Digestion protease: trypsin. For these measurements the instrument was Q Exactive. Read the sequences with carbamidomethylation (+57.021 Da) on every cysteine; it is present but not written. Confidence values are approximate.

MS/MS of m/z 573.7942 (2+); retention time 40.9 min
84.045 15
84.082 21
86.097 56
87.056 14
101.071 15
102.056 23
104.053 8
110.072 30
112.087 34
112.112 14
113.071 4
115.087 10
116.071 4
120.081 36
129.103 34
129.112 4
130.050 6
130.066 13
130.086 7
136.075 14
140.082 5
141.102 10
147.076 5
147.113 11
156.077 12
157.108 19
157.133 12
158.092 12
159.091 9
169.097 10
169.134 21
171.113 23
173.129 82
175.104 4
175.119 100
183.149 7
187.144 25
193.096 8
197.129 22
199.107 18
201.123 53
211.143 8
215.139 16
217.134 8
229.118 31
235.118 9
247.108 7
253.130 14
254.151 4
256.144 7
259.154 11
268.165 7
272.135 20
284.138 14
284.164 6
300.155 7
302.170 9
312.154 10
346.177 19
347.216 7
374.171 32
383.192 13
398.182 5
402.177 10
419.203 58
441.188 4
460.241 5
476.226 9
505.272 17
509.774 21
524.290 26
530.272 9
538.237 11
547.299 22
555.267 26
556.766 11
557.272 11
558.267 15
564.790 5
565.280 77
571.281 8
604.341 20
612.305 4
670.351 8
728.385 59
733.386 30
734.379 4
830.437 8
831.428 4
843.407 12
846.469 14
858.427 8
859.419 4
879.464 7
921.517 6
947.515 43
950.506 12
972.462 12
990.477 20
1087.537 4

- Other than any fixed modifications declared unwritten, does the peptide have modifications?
  No, none to report.

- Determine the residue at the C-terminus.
  That is arginine (R).

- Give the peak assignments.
  87.056 (N immonium), 112.087 (R-NH3 immonium), 120.081 (F immonium), 129.112 (a1), 157.108 (y1-H2O), 158.092 (y1-NH3), 159.091 (W immonium), 175.119 (y1), 254.151 (GVP internal), 272.135 (y2-NH3), 398.182 (PWN internal), 402.177 (b3-NH3), 419.203 (b3), 476.226 (b4), 555.267 (y4-NH3), 558.267 (b5-NH3), 564.790 (precursor-H2O++), 565.280 (precursor-NH3++), 728.385 (y6), 843.407 (y7), 858.427 (b7), 972.462 (b8), 990.477 (y8)

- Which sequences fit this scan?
  RFDGVPWNR
Posterior probability: 99%
Other contenders: none in contention
Probable co-eluting peptide: TVTLEVSSGVR [z=2] - 201.123 (b2), 302.170 (b3), 505.272 (y5), 604.341 (y6), 733.386 (y7), 846.469 (y8), 947.515 (y9)